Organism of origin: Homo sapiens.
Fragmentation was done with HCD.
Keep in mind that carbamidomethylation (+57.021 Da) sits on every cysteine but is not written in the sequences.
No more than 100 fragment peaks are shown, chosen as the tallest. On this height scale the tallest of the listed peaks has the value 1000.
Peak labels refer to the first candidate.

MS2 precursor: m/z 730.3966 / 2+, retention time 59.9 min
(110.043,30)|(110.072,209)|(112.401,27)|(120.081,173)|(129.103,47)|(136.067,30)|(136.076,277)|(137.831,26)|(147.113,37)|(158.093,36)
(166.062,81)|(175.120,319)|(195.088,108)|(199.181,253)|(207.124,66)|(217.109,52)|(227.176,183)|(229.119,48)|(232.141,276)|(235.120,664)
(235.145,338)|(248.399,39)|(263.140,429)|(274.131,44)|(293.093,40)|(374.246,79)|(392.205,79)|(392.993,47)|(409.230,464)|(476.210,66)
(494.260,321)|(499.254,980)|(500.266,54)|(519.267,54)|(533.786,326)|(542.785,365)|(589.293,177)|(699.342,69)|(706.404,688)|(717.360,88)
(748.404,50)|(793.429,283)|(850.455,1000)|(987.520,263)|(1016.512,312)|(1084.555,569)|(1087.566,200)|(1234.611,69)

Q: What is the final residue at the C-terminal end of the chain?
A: R, arginine.

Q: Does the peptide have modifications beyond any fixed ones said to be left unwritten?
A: The answer is no.

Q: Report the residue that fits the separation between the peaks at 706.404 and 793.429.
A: The gap comes to 87.025. The residue that fits is serine (S), residue mass 87.032.

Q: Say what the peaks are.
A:
- y1+ +R, 175.12
- y3+ +PH, 409.23
- y6+ +PTV, 706.40
- y7+ +S, 793.43
- y8+ +G, 850.46
- y9+ +H, 987.52
- y9++, 494.26
- y10+ +P, 1084.56
- y10++, 542.79
- b2+ +VY, 263.14
- y1-NH3+, 158.09
- y3-NH3+, 392.21
- y10-H2O++, 533.79
- a2+, 235.15
- int(HG), 195.09
- int(PH-CO), 207.12
- int(PH), 235.12
- immonium H, 110.07
- immonium Y, 136.08

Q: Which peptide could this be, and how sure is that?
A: VYLPHGSPTVPHR
Conf.: 99%
Not ruled out: none close

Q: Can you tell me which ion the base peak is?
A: At m/z 850.455: y8+, corresponding to the last 8 residues (GSPTVPHR), charge 1+.

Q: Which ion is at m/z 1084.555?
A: It is y10+ at m/z 1084.555: the last 10 residues (PHGSPTVPHR), charge 1+.